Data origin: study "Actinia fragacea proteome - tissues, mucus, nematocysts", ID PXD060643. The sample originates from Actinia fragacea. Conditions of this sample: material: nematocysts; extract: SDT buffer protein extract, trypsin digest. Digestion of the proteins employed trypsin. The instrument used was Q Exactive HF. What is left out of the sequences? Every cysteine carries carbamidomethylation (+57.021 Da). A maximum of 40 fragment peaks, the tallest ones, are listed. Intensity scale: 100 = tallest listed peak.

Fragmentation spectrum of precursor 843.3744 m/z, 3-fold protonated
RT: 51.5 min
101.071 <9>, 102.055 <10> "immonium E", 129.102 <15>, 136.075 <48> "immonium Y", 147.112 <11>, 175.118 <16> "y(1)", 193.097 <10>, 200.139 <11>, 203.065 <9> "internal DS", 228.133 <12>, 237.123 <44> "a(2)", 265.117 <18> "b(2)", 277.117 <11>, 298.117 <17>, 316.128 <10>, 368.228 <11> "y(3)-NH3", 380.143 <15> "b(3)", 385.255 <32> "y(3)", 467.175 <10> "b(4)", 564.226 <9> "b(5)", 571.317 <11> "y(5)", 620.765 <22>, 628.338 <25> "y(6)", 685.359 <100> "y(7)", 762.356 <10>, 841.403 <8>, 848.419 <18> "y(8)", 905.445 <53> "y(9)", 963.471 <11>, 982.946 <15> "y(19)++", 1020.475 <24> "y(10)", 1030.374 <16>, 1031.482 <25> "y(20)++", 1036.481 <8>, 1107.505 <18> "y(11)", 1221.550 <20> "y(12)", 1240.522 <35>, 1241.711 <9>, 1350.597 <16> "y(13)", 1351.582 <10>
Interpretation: TYDSPPPYSGIENSN(+0.98)GYGGGEPIR - near certain
Calculated monoisotopic mass: 2527.1139 Da; Error: -5.0 ppm; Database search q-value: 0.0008; From protein: MAGUK p55 subfamily member 6-like isoform X1 (LOC116295784, A0A6P8HW41); Measured neutral mass: 2527.101 Da